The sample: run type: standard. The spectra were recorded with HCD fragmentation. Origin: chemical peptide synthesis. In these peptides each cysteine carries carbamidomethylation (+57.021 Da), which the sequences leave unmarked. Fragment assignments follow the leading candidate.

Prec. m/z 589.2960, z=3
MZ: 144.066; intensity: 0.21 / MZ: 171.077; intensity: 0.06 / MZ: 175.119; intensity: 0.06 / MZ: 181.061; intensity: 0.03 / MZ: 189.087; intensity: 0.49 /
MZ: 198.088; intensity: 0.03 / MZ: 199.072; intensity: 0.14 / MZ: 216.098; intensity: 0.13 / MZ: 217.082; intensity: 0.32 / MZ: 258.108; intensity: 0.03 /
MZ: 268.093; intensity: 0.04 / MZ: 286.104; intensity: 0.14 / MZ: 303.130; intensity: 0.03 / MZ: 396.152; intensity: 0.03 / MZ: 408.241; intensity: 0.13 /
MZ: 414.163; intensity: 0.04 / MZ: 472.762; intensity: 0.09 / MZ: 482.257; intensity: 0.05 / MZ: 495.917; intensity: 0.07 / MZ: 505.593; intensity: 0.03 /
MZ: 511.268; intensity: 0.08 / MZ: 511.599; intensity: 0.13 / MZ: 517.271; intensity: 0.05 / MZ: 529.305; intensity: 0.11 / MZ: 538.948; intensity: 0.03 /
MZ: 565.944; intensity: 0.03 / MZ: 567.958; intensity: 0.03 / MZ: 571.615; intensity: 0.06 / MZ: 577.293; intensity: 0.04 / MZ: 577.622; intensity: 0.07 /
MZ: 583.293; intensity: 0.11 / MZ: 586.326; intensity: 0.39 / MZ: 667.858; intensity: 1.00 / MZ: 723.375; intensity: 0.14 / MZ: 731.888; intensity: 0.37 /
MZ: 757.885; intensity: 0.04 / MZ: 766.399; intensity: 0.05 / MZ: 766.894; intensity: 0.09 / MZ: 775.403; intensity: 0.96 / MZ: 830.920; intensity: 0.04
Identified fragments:
- y1, 175.12
- y6 2+, 408.24
- y7 2+, 472.76
- y8 2+, 529.31
- y9 2+, 586.33
- y10 2+, 667.86
- y11 2+, 731.89
- y12 2+, 775.40
- y12 3+, 517.27
- b2, 217.08
- y11-NH3 2+, 723.38
- y12-H2O 2+, 766.40
- y12-NH3 2+, 766.89
- b2-H2O, 199.07
- b3-H2O, 286.10
- b4-H2O, 414.16
- a2, 189.09
- precursor-H2O 3+, 583.29
- int SQ-H2O, 198.09
- int SQ, 216.10
Top candidate: DTSQYNLEIRELER [confident]
Mods: none; Molecular formula: C74H120N22O28; Precursor mass error: +1.1 ppm; Explained intensity: 81%; Neutral mass: 1764.866 Da; Residues whose order the peaks leave open: D1-T2, I9-E13